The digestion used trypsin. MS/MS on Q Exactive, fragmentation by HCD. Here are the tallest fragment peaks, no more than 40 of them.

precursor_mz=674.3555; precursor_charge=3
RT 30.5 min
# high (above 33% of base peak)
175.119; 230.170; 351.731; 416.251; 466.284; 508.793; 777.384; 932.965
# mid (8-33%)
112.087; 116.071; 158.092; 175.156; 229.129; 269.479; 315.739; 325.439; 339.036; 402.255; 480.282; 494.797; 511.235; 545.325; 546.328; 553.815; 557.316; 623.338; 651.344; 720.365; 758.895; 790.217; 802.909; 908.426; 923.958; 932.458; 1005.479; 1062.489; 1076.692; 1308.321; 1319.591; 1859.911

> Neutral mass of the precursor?
M = (m/z − 1.00728) × 3 = 2020.045 Da.

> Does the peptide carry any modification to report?
Yes, the peptide is modified: a TMT 6/10/11-plex tag on the N-terminus and a TMT 6/10/11-plex tag on K1.

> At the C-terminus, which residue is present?
Arginine, R.

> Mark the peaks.
  175.119 y1
  720.365 y8
  777.384 y9
  908.426 y10
  1005.479 y11
  1062.489 y12
  1319.591 y14
  351.731 b2^2+
  416.251 b3^2+
  480.282 b4^2+
  508.793 b5^2+
  557.316 b6^2+
  651.344 b8^2+
  758.895 b11^2+
  158.092 y1-NH3
  229.129 y2-NH3
  112.087 Imm-R-NH3
  230.170 intact tag

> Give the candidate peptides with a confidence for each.
(tmt)-K(tmt)DEQGPMGGTGSTAAR
Assignment confidence: 99%

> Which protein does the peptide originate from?
Muscular LMNA interacting protein (MLIP, A0A5F9CLU7), residues 156 to 171.